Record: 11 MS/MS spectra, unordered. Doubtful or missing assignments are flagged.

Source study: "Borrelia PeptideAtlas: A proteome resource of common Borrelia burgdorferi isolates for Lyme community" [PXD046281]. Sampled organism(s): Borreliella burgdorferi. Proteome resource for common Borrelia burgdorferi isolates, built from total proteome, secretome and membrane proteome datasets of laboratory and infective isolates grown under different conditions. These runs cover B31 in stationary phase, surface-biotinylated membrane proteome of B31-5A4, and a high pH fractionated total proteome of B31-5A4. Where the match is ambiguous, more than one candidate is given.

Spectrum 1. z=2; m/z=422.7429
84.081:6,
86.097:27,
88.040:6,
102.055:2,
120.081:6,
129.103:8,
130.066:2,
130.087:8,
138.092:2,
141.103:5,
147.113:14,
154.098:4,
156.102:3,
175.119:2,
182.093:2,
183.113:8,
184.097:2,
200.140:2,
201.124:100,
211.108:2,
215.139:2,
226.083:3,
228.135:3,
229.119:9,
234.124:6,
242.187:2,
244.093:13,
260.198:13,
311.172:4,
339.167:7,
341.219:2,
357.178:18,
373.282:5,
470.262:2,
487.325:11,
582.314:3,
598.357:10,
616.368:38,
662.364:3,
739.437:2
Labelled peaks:
y1 +K: 147.11
y2 +I: 260.20
y3 +L: 373.28
y4 +N: 487.33
y5 +E: 616.37
b2 +N(+0.98)I: 229.12
y1-H2O: 129.10
y1-NH3: 130.09
y2-H2O: 242.19
y5-H2O: 598.36
b2-H2O: 211.11
a1: 88.04
a2: 201.12
internal NL-CO: 200.14
internal EN-H2O: 226.08
internal NL: 228.14
internal EN: 244.09
internal IEN-H2O: 339.17
internal NLI: 341.22
internal IEN: 357.18
internal IENL: 470.26
imm K-NH3: 84.08
imm L/I: 86.10
imm E: 102.06
Top candidate: N(+0.98)IENLIK
ID confidence: secure
Mods: deamidation on N1

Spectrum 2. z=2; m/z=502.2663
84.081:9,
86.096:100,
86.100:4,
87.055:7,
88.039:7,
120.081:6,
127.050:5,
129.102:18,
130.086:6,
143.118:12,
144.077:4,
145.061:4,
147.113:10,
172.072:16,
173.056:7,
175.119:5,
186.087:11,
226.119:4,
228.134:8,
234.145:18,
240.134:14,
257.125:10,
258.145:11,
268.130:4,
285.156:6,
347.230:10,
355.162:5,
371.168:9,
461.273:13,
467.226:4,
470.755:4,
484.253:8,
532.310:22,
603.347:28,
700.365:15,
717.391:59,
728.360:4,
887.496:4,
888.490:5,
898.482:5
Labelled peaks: none made
Top candidate: no reliable match

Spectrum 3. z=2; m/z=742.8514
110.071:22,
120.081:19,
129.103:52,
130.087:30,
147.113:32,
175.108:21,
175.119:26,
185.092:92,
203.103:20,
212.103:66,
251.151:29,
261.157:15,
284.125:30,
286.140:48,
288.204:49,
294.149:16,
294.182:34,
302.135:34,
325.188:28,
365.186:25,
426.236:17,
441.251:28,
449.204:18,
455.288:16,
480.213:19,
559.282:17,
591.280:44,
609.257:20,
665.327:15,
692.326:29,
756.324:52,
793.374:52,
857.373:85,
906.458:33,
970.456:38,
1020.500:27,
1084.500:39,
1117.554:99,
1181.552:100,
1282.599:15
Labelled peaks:
y1 +K: 147.11
y2 +M(+15.99): 294.15
y3 +A: 365.19
y4 +D: 480.21
y5 +E: 609.26
y6 +F: 756.32
y7 +T: 857.37
y8 +L: 970.46
y9 +N: 1084.50
y10 +P: 1181.55
y10++: 591.28
y11 +T: 1282.60
y12++ +T: 692.33
b2 +TT: 203.10
y1-H2O: 129.10
y1-NH3: 130.09
y7-CH4SO: 793.37
y8-CH4SO: 906.46
y9-CH4SO: 1020.50
y10-CH4SO: 1117.55
y10-CH4SO++: 559.28
b2-H2O: 185.09
b3-H2O: 286.14
a2: 175.11
internal PN: 212.10
internal PNL: 325.19
internal TPNL: 426.24
imm F: 120.08
Top candidate: TTTPNLTFEDAM(+15.99)K
ID confidence: secure
Mods: oxidation on M12

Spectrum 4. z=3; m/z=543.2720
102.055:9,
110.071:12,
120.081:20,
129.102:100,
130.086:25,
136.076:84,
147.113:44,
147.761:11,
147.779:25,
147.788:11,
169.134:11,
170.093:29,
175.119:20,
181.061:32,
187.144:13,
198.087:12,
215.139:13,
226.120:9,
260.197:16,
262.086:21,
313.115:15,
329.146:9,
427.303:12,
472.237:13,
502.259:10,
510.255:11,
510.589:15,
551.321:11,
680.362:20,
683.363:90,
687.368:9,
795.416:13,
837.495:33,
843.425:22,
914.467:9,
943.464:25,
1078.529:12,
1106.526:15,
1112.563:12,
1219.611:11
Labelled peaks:
y1 +K: 147.11
y2 +L: 260.20
y4 +QY: 551.32
y5 +E: 680.36
y6 +Y: 843.43
y7 +A: 914.47
y9 +PT: 1112.56
y11++ +PR: 683.36
b2 +NM(+15.99): 262.09
y1-H2O: 129.10
y1-NH3: 130.09
b2-CH4SO: 198.09
imm E: 102.06
imm Y: 136.08
Top candidate: NM(+15.99)PRPTAYEQYLK as its M+1 isotope
ID confidence: secure
Mods: oxidation on M2

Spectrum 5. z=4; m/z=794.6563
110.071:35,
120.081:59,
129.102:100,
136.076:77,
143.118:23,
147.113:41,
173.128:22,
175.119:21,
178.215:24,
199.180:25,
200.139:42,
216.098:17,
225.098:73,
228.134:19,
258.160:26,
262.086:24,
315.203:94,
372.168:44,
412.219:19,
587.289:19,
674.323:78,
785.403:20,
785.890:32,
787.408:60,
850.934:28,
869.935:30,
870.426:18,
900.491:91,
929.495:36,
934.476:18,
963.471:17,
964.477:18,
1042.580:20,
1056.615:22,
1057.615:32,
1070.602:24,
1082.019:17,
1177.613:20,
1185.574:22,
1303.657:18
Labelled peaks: none made
Top candidate: no confident match

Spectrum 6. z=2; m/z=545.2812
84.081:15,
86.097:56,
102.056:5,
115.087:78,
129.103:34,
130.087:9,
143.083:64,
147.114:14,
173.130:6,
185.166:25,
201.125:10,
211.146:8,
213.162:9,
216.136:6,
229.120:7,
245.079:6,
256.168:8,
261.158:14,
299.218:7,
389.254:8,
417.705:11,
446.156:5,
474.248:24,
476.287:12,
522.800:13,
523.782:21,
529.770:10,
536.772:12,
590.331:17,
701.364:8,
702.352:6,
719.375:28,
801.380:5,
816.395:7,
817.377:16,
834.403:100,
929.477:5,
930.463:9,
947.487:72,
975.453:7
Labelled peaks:
y1 +K: 147.11
y2 +N: 261.16
y3 +K: 389.25
y4 +S: 476.29
y5 +N: 590.33
y6 +E: 719.38
y7 +D: 834.40
y7++: 417.71
y8 +L: 947.49
y8++: 474.25
y1-H2O: 129.10
y1-NH3: 130.09
y6-H2O: 701.36
y6-NH3: 702.35
y7-H2O: 816.40
y7-NH3: 817.38
y8-H2O: 929.48
y8-NH3: 930.46
internal LD-CO: 201.13
internal SK: 216.14
internal LD: 229.12
internal DE: 245.08
internal DENS: 446.16
imm K-NH3: 84.08
imm L/I: 86.10
imm E: 102.06
Top candidate: (+42.01)-VLDENSKNK as its M+1 isotope
ID confidence: probable
Mods: acetylation on the N-terminus

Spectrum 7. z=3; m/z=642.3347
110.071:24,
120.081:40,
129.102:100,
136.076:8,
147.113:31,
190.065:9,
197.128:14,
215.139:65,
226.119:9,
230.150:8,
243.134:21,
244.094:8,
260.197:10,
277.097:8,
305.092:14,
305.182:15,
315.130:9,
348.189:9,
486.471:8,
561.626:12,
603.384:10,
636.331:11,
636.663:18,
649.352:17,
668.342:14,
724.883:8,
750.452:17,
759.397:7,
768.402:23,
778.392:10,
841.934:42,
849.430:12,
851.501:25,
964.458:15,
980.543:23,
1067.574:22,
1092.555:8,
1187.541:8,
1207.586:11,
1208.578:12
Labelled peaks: none made
Top candidate: unidentified

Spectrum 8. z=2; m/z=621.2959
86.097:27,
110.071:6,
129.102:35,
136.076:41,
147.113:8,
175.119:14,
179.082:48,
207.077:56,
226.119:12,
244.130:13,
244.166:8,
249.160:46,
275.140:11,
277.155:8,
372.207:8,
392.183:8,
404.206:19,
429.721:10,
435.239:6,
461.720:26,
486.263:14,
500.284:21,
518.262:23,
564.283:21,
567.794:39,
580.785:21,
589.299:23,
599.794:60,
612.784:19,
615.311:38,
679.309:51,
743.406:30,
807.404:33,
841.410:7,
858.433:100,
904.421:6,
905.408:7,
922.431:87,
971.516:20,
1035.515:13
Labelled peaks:
y1 +R: 175.12
y3 +M(+15.99)L: 435.24
y4 +E: 564.28
y5 +D: 679.31
y6 +K: 807.40
y6++: 404.21
y7 +D: 922.43
y7++: 461.72
y8 +I: 1035.52
y8++: 518.26
y4-CH4SO: 500.28
y5-CH4SO: 615.31
y6-CH4SO: 743.41
y6-CH4SO++: 372.21
y7-CH4SO: 858.43
y7-H2O: 904.42
y7-NH3: 905.41
y7-CH4SO++: 429.72
y8-CH4SO: 971.52
y8-CH4SO++: 486.26
imm L/I: 86.10
imm Y: 136.08
Top candidate: (+42.01)-YIDKDEM(+15.99)LR as its M+1 isotope
ID confidence: probable
Mods: acetylation on the N-terminus and oxidation on M7

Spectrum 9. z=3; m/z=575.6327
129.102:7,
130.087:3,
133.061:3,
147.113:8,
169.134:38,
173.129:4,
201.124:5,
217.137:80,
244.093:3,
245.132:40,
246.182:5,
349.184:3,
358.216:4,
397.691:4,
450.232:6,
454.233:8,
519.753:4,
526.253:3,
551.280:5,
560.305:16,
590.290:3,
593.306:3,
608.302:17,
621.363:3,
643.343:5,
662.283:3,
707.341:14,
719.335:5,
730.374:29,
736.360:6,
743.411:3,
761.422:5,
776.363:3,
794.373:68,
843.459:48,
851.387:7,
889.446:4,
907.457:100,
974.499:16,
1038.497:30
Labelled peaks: none made
Top candidate: not identified

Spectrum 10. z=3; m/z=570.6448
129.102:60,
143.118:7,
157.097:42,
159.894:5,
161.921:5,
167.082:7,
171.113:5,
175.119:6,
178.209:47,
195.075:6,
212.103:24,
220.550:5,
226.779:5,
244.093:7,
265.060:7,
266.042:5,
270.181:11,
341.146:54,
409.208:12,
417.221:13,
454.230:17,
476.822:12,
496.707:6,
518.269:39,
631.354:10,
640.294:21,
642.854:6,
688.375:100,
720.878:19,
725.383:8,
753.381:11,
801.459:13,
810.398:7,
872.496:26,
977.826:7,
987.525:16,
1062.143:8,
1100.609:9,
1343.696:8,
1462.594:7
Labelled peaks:
y1 +R: 175.12
y3 +NQ: 417.22
y4 +T: 518.27
y5 +I: 631.35
y6 +G: 688.38
y7 +I: 801.46
y8 +A: 872.50
y9 +D: 987.53
y10 +I: 1100.61
y12 +NE: 1343.70
y13++ +P: 720.88
internal PNE: 341.15
internal LPNE: 454.23
internal PNEIDA: 640.29
Top candidate: (+42.01)-ILPNEIDAIGITNQR as its M+1 isotope
ID confidence: secure
Mods: acetylation on the N-terminus

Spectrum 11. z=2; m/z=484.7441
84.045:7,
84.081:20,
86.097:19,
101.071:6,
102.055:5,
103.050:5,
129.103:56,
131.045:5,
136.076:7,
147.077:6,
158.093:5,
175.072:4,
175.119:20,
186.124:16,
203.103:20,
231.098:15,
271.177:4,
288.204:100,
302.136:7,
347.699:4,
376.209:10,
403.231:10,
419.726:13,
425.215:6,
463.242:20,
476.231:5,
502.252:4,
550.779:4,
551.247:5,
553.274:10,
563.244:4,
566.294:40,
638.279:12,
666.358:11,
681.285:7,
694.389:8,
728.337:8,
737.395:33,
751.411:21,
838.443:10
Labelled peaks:
y1 +R: 175.12
y2 +L: 288.20
y3 +D: 403.23
y4 +Y: 566.29
y5 +K: 694.39
y5++: 347.70
y6 +G: 751.41
y6++: 376.21
y7 +S: 838.44
y7++: 419.73
y1-NH3: 158.09
y2-NH3: 271.18
a1: 102.06
internal GK: 186.12
imm K-NH3: 84.08
imm L/I: 86.10
imm Y: 136.08
Top candidate: (+42.01)-SSGKYDLR as its M+1 isotope
ID confidence: probable
Mods: acetylation on the N-terminus